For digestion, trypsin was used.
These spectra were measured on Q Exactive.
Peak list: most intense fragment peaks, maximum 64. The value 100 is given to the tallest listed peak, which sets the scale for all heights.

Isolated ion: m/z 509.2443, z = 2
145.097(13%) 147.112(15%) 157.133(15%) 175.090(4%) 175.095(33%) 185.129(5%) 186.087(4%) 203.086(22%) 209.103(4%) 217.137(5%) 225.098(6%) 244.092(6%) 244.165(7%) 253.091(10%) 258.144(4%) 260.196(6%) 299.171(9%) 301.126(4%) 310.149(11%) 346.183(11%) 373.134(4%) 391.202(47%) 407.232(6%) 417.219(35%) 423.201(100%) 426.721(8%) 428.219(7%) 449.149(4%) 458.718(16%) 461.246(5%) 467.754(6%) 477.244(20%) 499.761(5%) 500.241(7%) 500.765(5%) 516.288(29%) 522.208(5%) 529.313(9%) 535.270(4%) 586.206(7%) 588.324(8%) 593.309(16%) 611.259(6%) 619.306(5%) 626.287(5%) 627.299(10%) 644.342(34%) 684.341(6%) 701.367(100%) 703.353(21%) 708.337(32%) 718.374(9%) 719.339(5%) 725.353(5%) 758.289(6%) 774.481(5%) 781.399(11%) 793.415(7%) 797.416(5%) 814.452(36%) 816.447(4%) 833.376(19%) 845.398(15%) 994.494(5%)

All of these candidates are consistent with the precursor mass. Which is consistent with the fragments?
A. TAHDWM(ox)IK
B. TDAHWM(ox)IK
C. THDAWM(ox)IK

It's A: TAHDWM(ox)IK.

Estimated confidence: very strong
What each peak is: 145.097: a2; 147.112: y1; 260.196: y2; 310.149: b3; 391.202: y6-64^2; 407.232: y3; 423.201: y6^2; 426.721: y7-64^2; 449.149: internal DWM(ox); 458.718: y7^2; 477.244: parent-64^2; 500.241: parent-18^2; 529.313: y4-64; 586.206: internal HDWM(ox); 593.309: y4; 611.259: b5; 644.342: y5-64; 708.337: y5; 758.289: b6; 781.399: y6-64; 845.398: y6